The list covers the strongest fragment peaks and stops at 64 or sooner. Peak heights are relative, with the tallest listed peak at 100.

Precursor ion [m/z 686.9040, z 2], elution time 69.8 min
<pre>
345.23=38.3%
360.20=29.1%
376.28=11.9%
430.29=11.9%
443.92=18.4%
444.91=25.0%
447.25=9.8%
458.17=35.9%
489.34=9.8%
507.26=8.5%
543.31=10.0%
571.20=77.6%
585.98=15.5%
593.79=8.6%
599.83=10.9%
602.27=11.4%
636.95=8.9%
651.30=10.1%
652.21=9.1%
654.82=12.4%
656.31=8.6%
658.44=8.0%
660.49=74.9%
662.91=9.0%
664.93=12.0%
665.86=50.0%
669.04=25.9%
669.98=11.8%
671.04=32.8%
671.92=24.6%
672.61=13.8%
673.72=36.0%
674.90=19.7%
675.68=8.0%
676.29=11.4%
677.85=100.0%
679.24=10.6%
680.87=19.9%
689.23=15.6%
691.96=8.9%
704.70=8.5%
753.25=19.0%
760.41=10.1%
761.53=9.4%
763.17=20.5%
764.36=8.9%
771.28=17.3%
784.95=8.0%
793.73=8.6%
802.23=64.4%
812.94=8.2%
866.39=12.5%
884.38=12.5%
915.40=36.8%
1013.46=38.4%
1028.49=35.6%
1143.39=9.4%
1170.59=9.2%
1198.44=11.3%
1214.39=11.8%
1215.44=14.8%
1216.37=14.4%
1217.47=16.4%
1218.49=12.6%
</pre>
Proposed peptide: [+229.1629]-DLIISIENAR
Match confidence: 99%
Next best: n/a
Mods: a TMT 6/10/11-plex tag on the N-terminus | Formula: C57[13C]4H106N15[15N]O19 | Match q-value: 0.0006 | Species: Mus musculus | Residues whose order the peaks leave open: N8-R10
Peak assignments:
345.23,y6++ or b1
360.20,y3
458.17,b2
543.31,a3
571.20,b3
602.27,y5
656.31,a4
677.85,prec-H2O++
689.23,y6
771.28,b5
802.23,y7
866.39,b6-H2O
884.38,b6
915.40,y8
1013.46,b7
1028.49,y9
1170.59,a9

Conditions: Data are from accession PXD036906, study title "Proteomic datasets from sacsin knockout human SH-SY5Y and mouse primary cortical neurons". The sample was taken from Mus musculus. The protein sample was treated with trypsin for digestion. Ion dissociation was performed by CID. Fragment m/z values are accurate only to about 0.5.